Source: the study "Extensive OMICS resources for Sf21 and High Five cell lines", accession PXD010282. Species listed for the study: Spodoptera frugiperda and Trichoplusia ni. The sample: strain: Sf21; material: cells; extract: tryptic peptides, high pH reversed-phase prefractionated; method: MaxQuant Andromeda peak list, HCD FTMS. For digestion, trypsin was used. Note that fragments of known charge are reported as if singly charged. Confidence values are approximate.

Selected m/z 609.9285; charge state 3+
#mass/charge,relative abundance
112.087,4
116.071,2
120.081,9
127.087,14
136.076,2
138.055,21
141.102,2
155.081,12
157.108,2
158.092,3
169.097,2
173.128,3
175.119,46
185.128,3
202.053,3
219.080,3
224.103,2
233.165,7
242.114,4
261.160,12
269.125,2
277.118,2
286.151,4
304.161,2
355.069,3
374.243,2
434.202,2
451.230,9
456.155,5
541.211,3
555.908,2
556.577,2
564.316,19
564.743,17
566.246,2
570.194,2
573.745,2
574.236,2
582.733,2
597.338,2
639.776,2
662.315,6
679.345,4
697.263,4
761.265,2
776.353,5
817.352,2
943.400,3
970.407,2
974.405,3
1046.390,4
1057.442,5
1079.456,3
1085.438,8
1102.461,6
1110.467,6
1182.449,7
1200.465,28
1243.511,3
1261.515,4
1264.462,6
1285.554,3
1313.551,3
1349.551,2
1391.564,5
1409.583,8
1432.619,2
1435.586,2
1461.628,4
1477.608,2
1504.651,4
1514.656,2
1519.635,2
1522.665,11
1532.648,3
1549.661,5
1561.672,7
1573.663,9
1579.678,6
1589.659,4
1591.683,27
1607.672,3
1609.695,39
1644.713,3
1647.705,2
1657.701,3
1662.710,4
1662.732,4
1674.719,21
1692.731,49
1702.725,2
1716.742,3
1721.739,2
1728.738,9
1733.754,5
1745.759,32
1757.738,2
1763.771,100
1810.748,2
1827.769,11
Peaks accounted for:
imm. R-NH3 112.09
imm. F 120.08
b2-CH4SO 155.08
y1-H2O 157.11
y1-NH3 158.09
y1 175.12
b2 219.08
b3-CH4SO 242.11
y2-H2O 286.15
y2 304.16
y3-NH3 434.20
y3 451.23
y4 564.32
y9-H2O(2+) 573.75
y9-NH3(2+) 574.24
y10(2+) 639.78
b11-CH4SO 1200.47
y10-NH3 1261.52
b11 1264.46
b12-CH4SO 1313.55
y11-H2O 1391.56
y11 1409.58
y12-H2O 1504.65
y12 1522.67
b14-CH4SO 1589.66
y13-H2O 1591.68
y13 1609.70
y14-CH4SO 1692.73
parent 1827.77
Top hit: AM[Oxidation]SIMNSFVNDIFER with a calcium ion in place of two protons (+37.947 Da); the site is not settled (0.90)
Protein: Histone H2B (LOC118278906, A0A9R0DHW5)
Protein positions: 57-71
Protein's organism: Spodoptera frugiperda
Observed mass: 1826.764 Da